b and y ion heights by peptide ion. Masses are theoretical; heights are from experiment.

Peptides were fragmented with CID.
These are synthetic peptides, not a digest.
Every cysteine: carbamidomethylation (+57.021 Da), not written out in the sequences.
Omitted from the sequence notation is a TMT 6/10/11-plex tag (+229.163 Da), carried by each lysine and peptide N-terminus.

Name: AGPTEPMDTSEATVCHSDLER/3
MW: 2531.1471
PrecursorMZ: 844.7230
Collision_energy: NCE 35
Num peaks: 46
301.207 2 b1
304.162 2 y2
358.229 3 b2
378.685 3 y6²⁺
417.246 20 y3
455.282 2 b3
458.701 10 y7²⁺
508.235 2 y8²⁺
532.273 7 y4
556.329 11 b4
558.759 6 y9²⁺
594.277 14 y10²⁺
619.305 27 y5
658.799 5 y11²⁺
685.372 100 b5
702.315 7 y12²⁺
752.838 23 y13²⁺
756.363 26 y6
782.425 5 b6
810.352 6 y14²⁺
913.465 18 b7
916.394 63 y7
924.399 18 y16²⁺
957.432 10 b16²⁺
988.920 2 y17²⁺
1000.948 8 b17²⁺
1015.463 28 y8
1028.492 34 b8
1058.462 25 b18²⁺
1087.970 5 y19²⁺
1115.004 5 b19²⁺
1116.510 39 y9
1129.540 17 b9
1179.525 24 b20²⁺
1187.547 25 y10
1216.572 7 b10
1316.590 9 y11
1345.614 10 b11
1403.622 7 y12
1416.651 6 b12
1504.670 2 y13
1517.699 2 b13
1616.768 3 b14
1619.697 2 y14
1776.798 2 b15
1847.790 1 y16

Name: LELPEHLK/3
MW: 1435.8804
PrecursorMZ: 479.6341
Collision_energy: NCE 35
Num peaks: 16
313.713 77 y3²⁺
343.254 3 b1
376.276 99 y1
378.234 2 y4²⁺
426.761 23 y5²⁺
472.297 40 b2
474.771 32 b6²⁺
489.360 100 y2
531.313 33 b7²⁺
585.381 63 b3
626.419 16 y3
682.434 3 b4
755.461 5 y4
811.476 69 b5
852.514 1 y5
948.535 2 b6

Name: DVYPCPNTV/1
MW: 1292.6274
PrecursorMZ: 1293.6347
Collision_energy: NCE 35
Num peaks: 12
430.230 15 y4
444.266 25 b2
590.260 6 y5
607.329 100 b3
687.313 44 y6
704.382 6 b4
850.376 27 y7
864.412 59 b5
949.445 10 y8
961.465 2 b6
1075.508 28 b7
1176.556 32 b8

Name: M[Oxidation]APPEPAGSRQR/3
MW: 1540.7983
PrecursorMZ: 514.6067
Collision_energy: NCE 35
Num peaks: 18
175.119 7 y1
302.170 4 y5²⁺
303.178 5 y2
337.688 2 y6²⁺
386.215 12 y7²⁺
448.243 31 b2
450.736 1 y8²⁺
459.279 1 y3
499.262 3 y9²⁺
545.295 5 b3
546.311 10 y4
547.789 17 y10²⁺
583.307 15 y11²⁺
603.332 8 y5
620.321 3 b10²⁺
674.369 4 y6
684.351 8 b11²⁺
771.391 100 b5

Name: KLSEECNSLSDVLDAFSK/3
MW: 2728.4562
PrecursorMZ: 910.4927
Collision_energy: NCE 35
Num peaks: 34
376.276 13 y1
458.797 4 b4²⁺
463.308 32 y2
523.318 9 b5²⁺
587.428 5 b1
603.334 5 b6²⁺
610.376 38 y3
660.355 16 b7²⁺
681.413 69 y4
700.512 3 b2
703.871 24 b8²⁺
760.413 40 b9²⁺
787.544 2 b3
796.440 56 y5
803.929 27 b10²⁺
861.443 100 b11²⁺
916.587 3 b4
967.519 26 b13²⁺
1008.593 20 y7
1015.483 2 y16²⁺
1025.032 89 b14²⁺
1045.629 4 b5
1060.551 58 b15²⁺
1123.620 11 y8
1134.085 31 b16²⁺
1177.601 14 b17²⁺
1205.660 1 b6
1210.652 24 y9
1319.703 3 b7
1323.736 3 y10
1410.768 2 y11
1519.819 1 b9
1524.811 1 y12
1721.878 1 b11

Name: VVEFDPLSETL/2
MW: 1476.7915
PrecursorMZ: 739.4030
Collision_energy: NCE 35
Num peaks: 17
233.150 18 y2
329.239 11 b1
362.192 4 y3
428.307 18 b2
449.224 7 y4
557.350 7 b3
659.361 57 y6
704.418 21 b4
774.388 11 y7
819.445 100 b5
916.498 4 b6
921.456 4 y8
1029.582 75 b7
1050.499 14 y9
1116.614 29 b8
1149.567 14 y10
1245.656 68 b9

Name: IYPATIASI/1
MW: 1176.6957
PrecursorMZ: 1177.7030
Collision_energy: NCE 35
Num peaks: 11
343.254 8 b1
504.303 1 y5
506.318 60 b2
603.370 3 b3
672.393 16 y7
674.407 23 b4
775.455 64 b5
835.456 35 y8
888.539 88 b6
959.576 100 b7
1046.608 68 b8

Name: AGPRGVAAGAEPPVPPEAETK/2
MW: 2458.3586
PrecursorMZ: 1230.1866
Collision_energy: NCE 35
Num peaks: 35
376.276 5 y1
477.323 6 y2
606.366 2 y3
611.383 1 b4
632.354 1 b12²⁺
677.403 8 y4
730.415 2 b14²⁺
767.473 1 b6
806.446 3 y5
838.510 2 b7
891.989 1 b17²⁺
903.498 5 y6
909.547 3 b8
966.568 2 b9
992.029 2 b19²⁺
1000.551 94 y7
1037.605 6 b10
1042.552 2 b20²⁺
1051.576 2 y19²⁺
1080.087 3 y20²⁺
1099.620 3 y8
1166.648 100 b11
1196.672 4 y9
1263.701 2 b12
1293.725 88 y10
1422.768 2 y11
1459.822 82 b14
1550.826 3 y13
1556.875 2 b15
1621.864 2 y14
1692.901 2 y15
1782.970 10 b17
1848.990 2 y17
1854.007 2 b18
1983.050 7 b19

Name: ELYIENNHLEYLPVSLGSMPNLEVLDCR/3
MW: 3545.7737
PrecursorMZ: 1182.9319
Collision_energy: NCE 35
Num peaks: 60
335.150 2 y2
450.177 2 y3
472.297 3 b2
558.279 1 y9²⁺
563.261 4 y4
621.819 21 b8²⁺
635.360 5 b3
662.329 4 y5
678.361 17 b9²⁺
695.826 1 y12²⁺
742.883 67 b10²⁺
748.444 12 b4
752.368 2 y13²⁺
791.372 5 y6
795.884 4 y14²⁺
824.414 100 b11²⁺
845.419 2 y15²⁺
877.487 10 b5
880.956 66 b12²⁺
893.945 6 y16²⁺
904.456 4 y7
929.483 9 b13²⁺
950.487 4 y17²⁺
979.017 10 b14²⁺
991.530 7 b6
1018.499 6 y8
1022.533 7 b15²⁺
1032.019 5 y18²⁺
1079.075 7 b16²⁺
1096.540 4 y19²⁺
1105.573 19 b7
1107.586 13 b17²⁺
1115.551 52 y9
1151.102 36 b18²⁺
1216.622 6 b19²⁺
1221.611 2 y21²⁺
1242.632 5 b8
1246.592 10 y10
1278.633 3 y22²⁺
1333.624 10 y11
1335.654 6 y23²⁺
1355.716 4 b9
1378.712 5 b22²⁺
1390.645 29 y12
1400.176 1 y24²⁺
1443.233 6 b23²⁺
1456.718 2 y25²⁺
1484.758 4 b10
1492.767 3 b24²⁺
1503.729 7 y13
1538.249 1 y26²⁺
1590.761 12 y14
1594.791 2 y27²⁺
1606.823 4 b26²⁺
1647.822 5 b11
1686.838 2 b27²⁺
1689.830 2 y15
1760.906 15 b12
1786.883 34 y16
1899.967 4 y17